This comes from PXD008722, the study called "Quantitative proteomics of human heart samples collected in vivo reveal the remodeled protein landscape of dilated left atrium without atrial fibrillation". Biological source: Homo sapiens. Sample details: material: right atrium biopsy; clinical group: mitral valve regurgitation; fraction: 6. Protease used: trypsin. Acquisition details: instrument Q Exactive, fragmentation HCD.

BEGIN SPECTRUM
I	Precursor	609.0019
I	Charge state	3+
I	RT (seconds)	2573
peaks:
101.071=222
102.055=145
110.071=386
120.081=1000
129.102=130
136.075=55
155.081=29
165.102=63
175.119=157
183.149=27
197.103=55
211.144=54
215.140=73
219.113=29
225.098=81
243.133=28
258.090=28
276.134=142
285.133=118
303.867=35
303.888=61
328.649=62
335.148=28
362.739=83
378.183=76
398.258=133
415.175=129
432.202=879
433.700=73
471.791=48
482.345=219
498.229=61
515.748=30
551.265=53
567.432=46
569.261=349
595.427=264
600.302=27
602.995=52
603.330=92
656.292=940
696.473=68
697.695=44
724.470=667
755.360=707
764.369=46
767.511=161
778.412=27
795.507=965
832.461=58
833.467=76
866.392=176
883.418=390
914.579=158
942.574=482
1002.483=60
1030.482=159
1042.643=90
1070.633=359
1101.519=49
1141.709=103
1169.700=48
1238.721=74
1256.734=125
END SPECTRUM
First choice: RLLVLEAFQVSHPC[Carbamidomethyl]R
Chance of being right: 0.99
Calculated monoisotopic mass: 1823.9829 Da | Precursor mass error: +0.6 ppm | Bonds covered: 12 of 14 | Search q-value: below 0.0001 | Taxon: Homo sapiens | Residues whose order the peaks leave open: R1-L2, L3-V4
Ions assigned: 101.071 immonium Q | 102.055 immonium E | 110.071 immonium H | 120.081 immonium F | 175.119 y1 | 197.103 internal SH-CO | 215.140 internal LE-CO | 219.113 internal AF | 225.098 internal SH | 243.133 internal LE | 258.090 internal PC[Carbamidomethyl] | 276.134 internal FQ | 285.133 y4++ | 328.649 y5++ | 335.148 y2 | 362.739 b6++ | 378.183 y6++ | 398.258 b7++ | 415.175 y3-NH3 | 432.202 y3 | 433.700 y7-NH3++ | 471.791 b8++ | 482.345 b4 | 515.748 y8++ | 551.265 y9++ | 567.432 a5 | 569.261 y4 | 595.427 b5 | 602.995 precursor-H2O+++ | 603.330 precursor-NH3+++ | 656.292 y5 | 696.473 a6 | 724.470 b6 | 755.360 y6 | 767.511 a7 | 778.412 y13++ | 795.507 b7 | 866.392 y7-NH3 | 883.418 y7 | 914.579 a8 | 942.574 b8 | 1030.482 y8 | 1042.643 a9 | 1070.633 b9 | 1101.519 y9 | 1141.709 a10 | 1169.700 b10 | 1238.721 b11-H2O | 1256.734 b11